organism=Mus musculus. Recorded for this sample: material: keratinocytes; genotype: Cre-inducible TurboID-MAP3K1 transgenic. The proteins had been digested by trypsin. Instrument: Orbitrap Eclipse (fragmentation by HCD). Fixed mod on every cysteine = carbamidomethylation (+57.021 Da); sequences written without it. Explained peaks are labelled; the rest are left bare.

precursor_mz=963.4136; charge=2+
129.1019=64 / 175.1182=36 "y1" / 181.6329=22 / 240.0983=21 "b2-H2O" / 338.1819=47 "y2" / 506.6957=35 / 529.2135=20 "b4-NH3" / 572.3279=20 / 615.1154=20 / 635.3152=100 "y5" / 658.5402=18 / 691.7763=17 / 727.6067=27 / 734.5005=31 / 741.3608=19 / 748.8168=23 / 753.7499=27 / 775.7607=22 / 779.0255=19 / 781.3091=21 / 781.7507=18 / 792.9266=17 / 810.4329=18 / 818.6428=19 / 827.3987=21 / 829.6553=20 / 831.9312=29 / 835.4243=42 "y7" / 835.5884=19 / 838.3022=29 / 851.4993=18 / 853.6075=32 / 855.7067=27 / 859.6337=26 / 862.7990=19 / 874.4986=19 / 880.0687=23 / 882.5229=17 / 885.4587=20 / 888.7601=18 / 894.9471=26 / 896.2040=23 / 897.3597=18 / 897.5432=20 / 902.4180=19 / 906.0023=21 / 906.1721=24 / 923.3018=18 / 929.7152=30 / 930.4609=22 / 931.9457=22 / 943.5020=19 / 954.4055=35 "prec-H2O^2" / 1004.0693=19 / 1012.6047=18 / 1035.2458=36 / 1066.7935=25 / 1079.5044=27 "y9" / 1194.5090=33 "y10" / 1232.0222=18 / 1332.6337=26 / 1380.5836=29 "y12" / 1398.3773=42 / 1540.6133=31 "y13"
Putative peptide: QEKCGEDEDTVPAEYR, near certain, 99%
Modifications: only the fixed ones; Matched intensity: 25%; From protein: Calpastatin (Cast, P51125); Protein positions: 405-420; Organism: Mus musculus; Order not shown by the fragments: Q1-K3, G5-E6, E8-D9, T10-V11, P12-E14